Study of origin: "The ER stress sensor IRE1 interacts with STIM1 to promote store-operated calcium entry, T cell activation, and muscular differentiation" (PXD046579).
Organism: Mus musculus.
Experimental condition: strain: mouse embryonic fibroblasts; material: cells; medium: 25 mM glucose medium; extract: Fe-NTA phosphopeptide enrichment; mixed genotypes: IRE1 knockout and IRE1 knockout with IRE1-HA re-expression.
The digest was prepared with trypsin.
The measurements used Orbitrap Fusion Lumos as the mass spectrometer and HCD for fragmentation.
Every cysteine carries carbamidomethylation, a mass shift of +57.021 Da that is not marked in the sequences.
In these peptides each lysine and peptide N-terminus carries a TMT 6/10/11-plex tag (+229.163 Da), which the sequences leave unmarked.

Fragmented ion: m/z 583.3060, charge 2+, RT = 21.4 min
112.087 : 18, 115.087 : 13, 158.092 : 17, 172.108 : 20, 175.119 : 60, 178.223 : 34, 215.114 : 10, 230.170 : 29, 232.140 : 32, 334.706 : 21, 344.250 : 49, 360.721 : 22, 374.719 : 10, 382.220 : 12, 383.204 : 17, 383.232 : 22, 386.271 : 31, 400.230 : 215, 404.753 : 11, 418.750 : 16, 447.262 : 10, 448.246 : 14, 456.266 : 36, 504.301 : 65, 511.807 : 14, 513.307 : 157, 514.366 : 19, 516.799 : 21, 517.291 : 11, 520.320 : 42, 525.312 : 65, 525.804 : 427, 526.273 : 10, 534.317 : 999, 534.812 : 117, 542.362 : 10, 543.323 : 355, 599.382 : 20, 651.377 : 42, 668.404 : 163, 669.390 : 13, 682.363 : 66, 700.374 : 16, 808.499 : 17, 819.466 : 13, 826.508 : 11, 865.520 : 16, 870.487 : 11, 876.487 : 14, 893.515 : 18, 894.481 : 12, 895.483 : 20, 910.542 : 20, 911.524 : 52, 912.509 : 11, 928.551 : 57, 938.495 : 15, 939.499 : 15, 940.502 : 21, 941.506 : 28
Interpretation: RGVGS(ph)PAGR [very high]
Formula: C42[13C]4H82N16[15N]O16P
Calculated mass: 1164.5968 Da
Precursor mass error: +0.6 ppm
Matched intensity: 49%
Bond coverage: 6 of 8
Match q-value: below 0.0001
Source protein: Histone-lysine N-methyltransferase NSD2 (Nsd2, Q8BVE8)
Protein positions: 433-441
Taxon: Mus musculus
Observed mass: 1164.597 Da
Order not shown by the fragments: G2-V3, P6-A7
Fragment ions: 112.09 R-17 immonium; 158.09 y1-17; 175.12 y1; 215.11 y2-17; 230.17 cleaved tag; 232.14 y2; 334.71 b5-98^2+; 382.22 y4-18; 383.20 y4-17; 383.23 b6-98^2+; 386.27 b1; 400.23 y4; 418.75 b7-98^2+; 447.26 b8-98^2+; 514.37 a3; 526.27 y6-98; 534.32 p-98^2+; 542.36 b3; 599.38 b4; 668.40 b5-98; 682.36 y8-98; 893.52 b8-98